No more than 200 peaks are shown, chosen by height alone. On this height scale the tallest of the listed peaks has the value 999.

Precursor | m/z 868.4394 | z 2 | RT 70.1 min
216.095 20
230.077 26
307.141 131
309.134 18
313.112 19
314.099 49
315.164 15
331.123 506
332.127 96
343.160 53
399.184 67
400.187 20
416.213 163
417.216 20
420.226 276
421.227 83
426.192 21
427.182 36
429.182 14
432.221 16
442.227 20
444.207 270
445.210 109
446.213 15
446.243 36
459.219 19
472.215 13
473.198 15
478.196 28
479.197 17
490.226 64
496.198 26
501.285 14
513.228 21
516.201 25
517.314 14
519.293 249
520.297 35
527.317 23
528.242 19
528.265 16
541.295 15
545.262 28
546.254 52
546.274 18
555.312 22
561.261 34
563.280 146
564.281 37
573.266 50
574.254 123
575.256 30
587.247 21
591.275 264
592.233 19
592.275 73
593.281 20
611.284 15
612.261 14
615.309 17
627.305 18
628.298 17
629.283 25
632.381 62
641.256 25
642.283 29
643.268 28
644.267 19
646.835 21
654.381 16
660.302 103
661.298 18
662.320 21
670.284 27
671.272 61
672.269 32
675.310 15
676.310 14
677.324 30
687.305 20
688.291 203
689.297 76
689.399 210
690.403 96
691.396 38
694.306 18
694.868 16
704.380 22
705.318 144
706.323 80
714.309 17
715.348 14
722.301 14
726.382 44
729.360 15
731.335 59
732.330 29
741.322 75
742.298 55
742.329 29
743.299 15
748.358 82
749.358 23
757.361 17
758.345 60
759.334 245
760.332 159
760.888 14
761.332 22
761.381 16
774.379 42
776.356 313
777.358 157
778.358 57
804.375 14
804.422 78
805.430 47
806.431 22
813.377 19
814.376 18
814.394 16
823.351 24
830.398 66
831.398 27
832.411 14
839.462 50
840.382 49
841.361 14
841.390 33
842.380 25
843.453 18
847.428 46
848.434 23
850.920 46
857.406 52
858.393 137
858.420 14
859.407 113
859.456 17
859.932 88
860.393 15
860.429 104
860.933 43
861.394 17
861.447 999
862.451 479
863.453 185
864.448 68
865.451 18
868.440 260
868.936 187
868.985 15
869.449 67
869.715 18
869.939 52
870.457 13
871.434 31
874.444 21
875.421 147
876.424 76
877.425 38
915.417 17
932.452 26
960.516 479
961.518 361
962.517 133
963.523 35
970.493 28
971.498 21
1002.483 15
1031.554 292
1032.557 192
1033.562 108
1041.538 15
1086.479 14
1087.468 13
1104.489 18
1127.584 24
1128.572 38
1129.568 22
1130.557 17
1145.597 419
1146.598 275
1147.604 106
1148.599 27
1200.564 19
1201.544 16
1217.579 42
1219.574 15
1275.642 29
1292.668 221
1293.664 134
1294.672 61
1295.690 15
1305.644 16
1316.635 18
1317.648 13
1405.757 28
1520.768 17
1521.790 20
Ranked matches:
1. TNDLFNAVGDGIVLC[Carbamidomethyl]K, 99%
PTMs: carbamidomethylation on C15
Formula: C75H122N20O25S
Calculated mass: 1734.8611 Da
Matched intensity: 81%
Bonds covered: 13 of 15
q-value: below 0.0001
From protein: Plastin-2 (LCP1, P13796)
Residues: 150-165
Organism: Homo sapiens
Peptide ends: one end was not made by the enzyme
What each peak is: 307.141 [y2]; 420.226 [y3]; 519.293 [y4]; 632.381 [y5]; 689.399 [y6]; 804.422 [y7]; 861.447 [y8]; 960.516 [y9]; 1031.554 [y10]; 1145.597 [y11]; 1292.668 [y12]; 646.835 [y12^2+]; 1405.757 [y13]; 1520.768 [y14]; 760.888 [y14^2+]; 216.095 [b2]; 331.123 [b3]; 444.207 [b4]; 591.275 [b5]; 705.318 [b6]; 776.356 [b7]; 875.421 [b8]; 932.452 [b9]; 1104.489 [b11]; 1217.579 [b12]; 1316.635 [b13]; 501.285 [y4-18]; 1127.584 [y11-18]; 1128.572 [y11-17]; 1275.642 [y12-17]; 694.868 [y13-17^2+]; 313.112 [b3-18]; 314.099 [b3-17]; 426.192 [b4-18]; 427.182 [b4-17]; 573.266 [b5-18]; 574.254 [b5-17]; 687.305 [b6-18]; 688.291 [b6-17]; 758.345 [b7-18]; 759.334 [b7-17]; 857.406 [b8-18]; 858.393 [b8-17]; 915.417 [b9-17]; 1086.479 [b11-18]; 1087.468 [b11-17]; 1200.564 [b12-17]; 416.213 [a4]; 563.280 [a5]; 677.324 [a6]; 748.358 [a7]; 847.428 [a8]; 859.932 [prec-17^2+]; 868.440 [prec^2+]; 230.077 [int ND]; 343.160 [int NDL]; 432.221 [int FNAV]; 490.226 [int NDLF]; 332.127 [b3 isotope]; 417.216 [a4 isotope]; 421.227 [y3 isotope]; 445.210 [b4 isotope]; 446.213 [b4 2nd isotope]; 520.297 [y4 isotope]; 564.281 [a5 isotope]; 575.256 [b5-17 isotope]; 592.275 [b5 isotope]; 593.281 [b5 2nd isotope]; 689.297 [b6-17 isotope]; 690.403 [y6 isotope]; 706.323 [b6 isotope]; 749.358 [a7 isotope]; 760.332 [b7-17 isotope]; 761.332 [b7-17 2nd isotope]; 777.358 [b7 isotope]; 778.358 [b7 2nd isotope]; 805.430 [y7 isotope]; 806.431 [y7 2nd isotope]; 848.434 [a8 isotope]; 860.429 [prec-17^2+ isotope]; 860.933 [prec-17^2+ 2nd isotope]; 862.451 [y8 isotope]; 863.453 [y8 2nd isotope]; 864.448 [y8 3rd isotope]; 868.936 [prec^2+ isotope]; 876.424 [b8 isotope]; 877.425 [b8 2nd isotope]; 961.518 [y9 isotope]; 962.517 [y9 2nd isotope]; 963.523 [y9 3rd isotope]; 1032.557 [y10 isotope]; 1033.562 [y10 2nd isotope]; 1129.568 [y11-17 isotope]; 1146.598 [y11 isotope]; 1147.604 [y11 2nd isotope]; 1148.599 [y11 3rd isotope]; 1293.664 [y12 isotope]; 1294.672 [y12 2nd isotope]; 1317.648 [b13 isotope]

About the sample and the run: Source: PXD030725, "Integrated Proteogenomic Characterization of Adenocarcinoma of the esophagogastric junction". The sample originates from Homo sapiens. Sample conditions: material: esophagogastric junction tissue. Cleavage enzyme: trypsin. The instrument was autoflex.